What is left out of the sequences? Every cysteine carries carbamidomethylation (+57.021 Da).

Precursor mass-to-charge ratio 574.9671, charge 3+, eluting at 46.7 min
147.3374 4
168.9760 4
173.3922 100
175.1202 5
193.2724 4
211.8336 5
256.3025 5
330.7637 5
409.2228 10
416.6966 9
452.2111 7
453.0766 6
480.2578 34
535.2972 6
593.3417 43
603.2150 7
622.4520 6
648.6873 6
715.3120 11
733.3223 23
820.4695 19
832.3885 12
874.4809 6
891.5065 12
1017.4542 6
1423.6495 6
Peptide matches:
* QQM[Oxidation]DTLVANLLAAYR (very strong)
Chemical formula: C74H123N21O24S
Bonds covered: 7 of 14
From protein: Neutral endopeptidase (pepO, A0A0D8FS07)
Taxon: Ferrimicrobium acidiphilum
Measured neutral mass: 1721.879 Da
Ions assigned:
* 175.1202 = y1+
* 409.2228 = y3+
* 480.2578 = y4+
* 593.3417 = y5+
* 603.2150 = b5-NH3+
* 715.3120 = b6-H2O+
* 733.3223 = b6+
* 820.4695 = y7+
* 832.3885 = b7+
* 874.4809 = y8-NH3+
* 891.5065 = y8+

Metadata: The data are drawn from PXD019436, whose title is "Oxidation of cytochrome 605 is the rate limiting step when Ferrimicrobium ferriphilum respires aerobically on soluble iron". Derived from Ferrimicrobium acidiphilum DSM 19497. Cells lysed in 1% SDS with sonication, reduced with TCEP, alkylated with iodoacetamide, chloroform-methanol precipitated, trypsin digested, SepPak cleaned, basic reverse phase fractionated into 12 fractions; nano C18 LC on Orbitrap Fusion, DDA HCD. Recorded for this sample: run type: fraction series; strain: DSM 19497; material: cells; fraction: basic reverse phase fraction 02. Protein digestion was performed with trypsin. The mass spectrometer used was Orbitrap Fusion, with HCD as the fragmentation method.